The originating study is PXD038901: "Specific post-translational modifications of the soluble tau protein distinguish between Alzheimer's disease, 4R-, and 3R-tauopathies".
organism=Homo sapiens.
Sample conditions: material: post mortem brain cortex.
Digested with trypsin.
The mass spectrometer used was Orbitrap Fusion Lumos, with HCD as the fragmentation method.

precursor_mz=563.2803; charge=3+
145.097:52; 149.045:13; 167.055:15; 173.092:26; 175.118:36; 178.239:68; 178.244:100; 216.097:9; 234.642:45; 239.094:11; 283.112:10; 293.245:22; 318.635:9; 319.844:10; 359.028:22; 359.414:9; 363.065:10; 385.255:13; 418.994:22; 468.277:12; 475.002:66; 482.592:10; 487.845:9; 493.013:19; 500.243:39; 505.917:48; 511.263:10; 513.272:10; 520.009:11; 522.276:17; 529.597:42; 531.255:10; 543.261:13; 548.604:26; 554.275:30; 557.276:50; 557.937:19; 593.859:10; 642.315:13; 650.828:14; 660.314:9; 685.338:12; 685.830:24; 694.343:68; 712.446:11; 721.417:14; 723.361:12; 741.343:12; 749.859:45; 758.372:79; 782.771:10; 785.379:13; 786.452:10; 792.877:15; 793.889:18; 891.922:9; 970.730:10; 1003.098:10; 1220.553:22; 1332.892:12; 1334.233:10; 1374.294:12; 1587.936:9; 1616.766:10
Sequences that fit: {"TAQSEETRVW(+31.99)HRR": "leaning"}
Precursor neutral mass: 1686.819 Da
Fragment matches:
  175.118 y1
  468.277 y3
  234.642 y3^2
  650.828 y9^2
  694.343 y10^2
  758.372 y11^2
  505.917 y11^3
  793.889 y12^2
  529.597 y12^3
  173.092 b2
  1220.553 b10
  513.272 y7-17^2
  642.315 y9-17^2
  685.338 y10-18^2
  685.830 y10-17^2
  749.859 y11-17^2
  785.379 y12-17^2
  145.097 a2
  557.276 precursor-18^3